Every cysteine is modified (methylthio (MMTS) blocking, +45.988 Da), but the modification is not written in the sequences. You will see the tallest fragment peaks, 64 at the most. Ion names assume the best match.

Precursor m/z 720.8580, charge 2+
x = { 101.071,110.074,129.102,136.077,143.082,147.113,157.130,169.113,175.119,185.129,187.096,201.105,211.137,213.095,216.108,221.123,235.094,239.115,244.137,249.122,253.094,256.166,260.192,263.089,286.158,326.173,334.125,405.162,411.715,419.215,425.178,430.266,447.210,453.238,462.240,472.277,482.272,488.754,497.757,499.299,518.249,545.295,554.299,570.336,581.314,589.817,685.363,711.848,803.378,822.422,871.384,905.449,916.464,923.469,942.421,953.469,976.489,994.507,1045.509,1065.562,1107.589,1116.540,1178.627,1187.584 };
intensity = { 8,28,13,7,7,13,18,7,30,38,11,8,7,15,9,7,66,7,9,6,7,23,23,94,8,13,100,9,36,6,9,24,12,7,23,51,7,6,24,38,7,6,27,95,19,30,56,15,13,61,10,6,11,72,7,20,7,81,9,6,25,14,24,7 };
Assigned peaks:
mz,ion
175.119,y1+ +R
499.299,y4+ +PVQ
570.336,y5+ +A
685.363,y6+ +D
822.422,y7+ +H
411.715,y7++
923.469,y8+ +T
462.240,y8++
994.507,y9+ +A
497.757,y9++
1107.589,y10+ +L
554.299,y10++
1178.627,y11+ +A
589.817,y11++
263.089,b2+ +CL
334.125,b3+ +A
447.210,b4+ +L
518.249,b5+ +A
871.384,b8+ +THD
942.421,b9+ +A
482.272,y4-NH3+
453.238,y8-H2O++
976.489,y9-H2O+
488.754,y9-H2O++
545.295,y10-H2O++
235.094,a2+
419.215,a4+
711.848,parent-H2O++
185.129,internal-LA
239.115,internal-TH
253.094,internal-HD
256.166,internal-ALA
425.178,internal-ATHD
101.071,immonium Q
Sequence: CLALATHDAPVQR
Probability: 0.99
PTMs: only the fixed ones | Chemical formula: C60H101N19O18S2 | Matched intensity: 73% | Cleavages seen: 9 of 12 | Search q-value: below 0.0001 | Protein: Sarcoplasmic/endoplasmic reticulum calcium ATPase 3 (ATP2A3, Q9YGL9) | Location: 561-573

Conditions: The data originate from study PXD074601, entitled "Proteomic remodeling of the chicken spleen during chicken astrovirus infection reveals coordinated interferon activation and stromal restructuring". Organism(s): Gallus gallus. Sample conditions: strain: specific-pathogen-free White Leghorn; material: spleen; time: 4 days post-infection. Proteolysis was carried out with trypsin. The data come from Q Exactive.